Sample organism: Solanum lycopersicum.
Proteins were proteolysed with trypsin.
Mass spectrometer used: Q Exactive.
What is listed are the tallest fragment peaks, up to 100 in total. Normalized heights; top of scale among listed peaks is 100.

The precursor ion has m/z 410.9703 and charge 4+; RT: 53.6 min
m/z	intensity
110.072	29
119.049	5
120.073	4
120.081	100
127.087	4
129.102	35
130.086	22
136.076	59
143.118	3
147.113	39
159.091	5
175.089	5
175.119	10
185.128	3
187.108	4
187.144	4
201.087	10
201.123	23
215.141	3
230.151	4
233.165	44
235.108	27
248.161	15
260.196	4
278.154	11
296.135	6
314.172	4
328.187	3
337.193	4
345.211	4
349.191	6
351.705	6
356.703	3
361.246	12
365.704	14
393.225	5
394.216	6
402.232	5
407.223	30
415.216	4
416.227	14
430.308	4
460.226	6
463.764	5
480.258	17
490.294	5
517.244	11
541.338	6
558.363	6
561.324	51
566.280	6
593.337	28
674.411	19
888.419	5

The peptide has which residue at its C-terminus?
Residue: lysine (K).

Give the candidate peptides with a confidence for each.
#1 TGHALLHTLYGQAMK	high, 99%

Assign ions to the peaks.
imm(H) 110.072 | y1-H2O 129.102 | y1-NH3 130.086 | imm(Y) 136.076 | y1 147.113 | y2 278.154 | b3 296.135 | y3 349.191 | b7²⁺ 365.704 | b8-H2O²⁺ 407.223 | b8²⁺ 416.227 | y4-NH3 460.226 | b9-H2O²⁺ 463.764 | b5 480.258 | y5-NH3 517.244 | b6 593.337

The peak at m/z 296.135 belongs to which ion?
Ion b3 is the peak at m/z 296.135: the first 3 residues (TGH), charge 1+.

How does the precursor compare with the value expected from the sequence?
With a calculated m/z of 410.9699, the error comes to +1.0 ppm.

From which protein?
Succinate dehydrogenase [ubiquinone] flavoprotein subunit, mitochondrial (LOC101256641, A0A3Q7F7G5), residues 179 to 193.